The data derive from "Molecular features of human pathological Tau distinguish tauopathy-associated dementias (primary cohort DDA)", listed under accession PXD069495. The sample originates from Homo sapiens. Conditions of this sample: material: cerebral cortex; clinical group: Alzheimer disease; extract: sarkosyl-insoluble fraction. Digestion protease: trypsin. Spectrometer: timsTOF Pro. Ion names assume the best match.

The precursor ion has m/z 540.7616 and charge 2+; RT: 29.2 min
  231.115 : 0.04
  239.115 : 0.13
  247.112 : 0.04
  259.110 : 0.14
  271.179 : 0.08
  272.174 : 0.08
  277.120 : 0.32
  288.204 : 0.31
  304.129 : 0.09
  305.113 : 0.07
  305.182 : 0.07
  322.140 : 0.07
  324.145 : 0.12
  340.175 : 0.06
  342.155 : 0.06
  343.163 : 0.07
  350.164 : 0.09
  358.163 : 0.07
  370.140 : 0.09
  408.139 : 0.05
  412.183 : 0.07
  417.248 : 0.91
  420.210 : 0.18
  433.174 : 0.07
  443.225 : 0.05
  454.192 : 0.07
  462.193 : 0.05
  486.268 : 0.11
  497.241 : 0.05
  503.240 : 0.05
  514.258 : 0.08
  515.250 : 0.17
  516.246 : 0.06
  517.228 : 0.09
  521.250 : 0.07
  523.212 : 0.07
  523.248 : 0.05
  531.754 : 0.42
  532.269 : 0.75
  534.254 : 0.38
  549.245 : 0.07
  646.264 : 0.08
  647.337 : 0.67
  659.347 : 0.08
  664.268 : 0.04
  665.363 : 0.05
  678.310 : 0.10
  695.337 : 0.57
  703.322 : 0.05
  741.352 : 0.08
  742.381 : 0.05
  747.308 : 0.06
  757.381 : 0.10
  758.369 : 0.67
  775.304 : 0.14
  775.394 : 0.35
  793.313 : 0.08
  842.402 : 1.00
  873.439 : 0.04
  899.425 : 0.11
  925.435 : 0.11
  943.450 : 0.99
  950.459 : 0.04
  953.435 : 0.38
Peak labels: y2-NH3 271.179 | y2 288.204 | int. DEI 358.163 | int. YDE 408.139 | y3 417.248 | y4-H2O 514.258 | y4-NH3 515.250 | a4 521.250 | parent-H2O^2 531.754 | y4 532.269 | b4 549.245 | b5-H2O 646.264 | b5 664.268 | y5-NH3 678.310 | y5 695.337 | b6-H2O 775.304 | b6 793.313
Likeliest peptide: NDRYDEIR - fairly confident, 95%
Modifications: none
Calculated monoisotopic mass: 1079.4996 Da
Cleavages seen: 4 of 7
Source protein: Large ribosomal subunit protein eL8 (RPL7A, P62424)
Position in protein: 227-234
Specificity: one end was not made by the enzyme